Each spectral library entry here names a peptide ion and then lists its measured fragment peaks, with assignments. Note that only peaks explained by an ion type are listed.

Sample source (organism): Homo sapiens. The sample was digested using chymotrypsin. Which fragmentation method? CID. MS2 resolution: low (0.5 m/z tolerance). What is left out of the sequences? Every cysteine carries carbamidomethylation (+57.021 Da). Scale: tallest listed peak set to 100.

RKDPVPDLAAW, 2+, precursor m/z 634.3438
{205.21, 10} <y1>
{267.08, 7} <b2-H2O>
{276.20, 15} <y2>
{400.25, 38} <b3>
{401.17, 8} <b3 isotope>
{442.30, 8} <y4-H2O>
{460.31, 8} <y4>
{532.26, 100} <b10^2>
{575.22, 17} <y5>
{579.34, 10} <b5-NH3>
{596.35, 73} <b5>
{597.34, 36} <b5 isotope>
{672.31, 50} <y6>
{673.41, 28} <y6 isotope>
{808.40, 25} <b7>
{809.40, 13} <b7 isotope>
{868.50, 29} <y8>
{869.43, 15} <y8 isotope>
{921.52, 13} <b8>
{992.53, 34} <b9>
{993.59, 27} <b9 isotope>
{1063.60, 18} <b10>
Reliability: firm